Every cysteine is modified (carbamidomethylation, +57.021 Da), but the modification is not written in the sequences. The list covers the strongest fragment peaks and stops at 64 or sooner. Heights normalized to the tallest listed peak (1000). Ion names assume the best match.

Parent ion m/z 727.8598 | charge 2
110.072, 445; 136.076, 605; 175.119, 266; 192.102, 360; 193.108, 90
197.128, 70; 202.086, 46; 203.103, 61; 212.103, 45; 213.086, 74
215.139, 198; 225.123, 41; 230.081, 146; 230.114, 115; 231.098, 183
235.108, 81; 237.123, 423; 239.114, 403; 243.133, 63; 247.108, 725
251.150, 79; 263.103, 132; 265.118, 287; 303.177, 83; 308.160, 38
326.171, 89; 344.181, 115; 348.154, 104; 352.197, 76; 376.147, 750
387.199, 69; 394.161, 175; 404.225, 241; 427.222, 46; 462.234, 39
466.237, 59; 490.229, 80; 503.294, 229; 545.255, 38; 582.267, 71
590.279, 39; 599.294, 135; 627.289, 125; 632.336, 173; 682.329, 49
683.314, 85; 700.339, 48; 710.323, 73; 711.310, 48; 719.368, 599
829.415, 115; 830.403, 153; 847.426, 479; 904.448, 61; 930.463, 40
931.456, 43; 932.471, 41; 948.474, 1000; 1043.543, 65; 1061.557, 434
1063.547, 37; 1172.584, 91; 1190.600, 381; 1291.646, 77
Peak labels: immonium Y at 136.076 | y1 at 175.119 | int LT-H2O at 197.128 | int TE-CO at 203.103 | int TQ-H2O at 212.103 | int TE-H2O at 213.086 | int LT at 215.139 | int EL-H2O at 225.123 | int TQ at 230.114 | int TE at 231.098 | a2 at 237.123 | int EL at 243.133 | b2-H2O at 247.108 | b2 at 265.118 | y2 at 303.177 | int TEL-H2O at 326.171 | int TEL at 344.181 | b3-H2O at 376.147 | y3-NH3 at 387.199 | b3 at 394.161 | y3 at 404.225 | y4 at 503.294 | b5-H2O at 590.279 | y5 at 632.336 | y6 at 719.368 | y7-H2O at 829.415 | y7-NH3 at 830.403 | y7 at 847.426 | y8-H2O at 930.463 | y8 at 948.474 | y9-H2O at 1043.543 | y9 at 1061.557 | y10-H2O at 1172.584 | y10 at 1190.600 | y11 at 1291.646
Possible identities:
1. YTELTQSEVTQR - 99%
Modified residues: none | Molecular formula: C61H99N17O24 | Error: +0.1 ppm | Intensity explained: 74% | Observed mass: 1453.705 Da

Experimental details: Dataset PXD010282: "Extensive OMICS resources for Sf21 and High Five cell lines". Species in the dataset: Spodoptera frugiperda and Trichoplusia ni. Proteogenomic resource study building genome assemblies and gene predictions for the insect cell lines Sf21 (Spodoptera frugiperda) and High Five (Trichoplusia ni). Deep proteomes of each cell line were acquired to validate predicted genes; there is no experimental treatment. Sample conditions: strain: Sf21; material: cells; extract: tryptic peptides, high pH reversed-phase prefractionated; method: MaxQuant Andromeda peak list, HCD FTMS. Proteins were subjected to digestion with trypsin. Note that fragments of known charge are reported as if singly charged.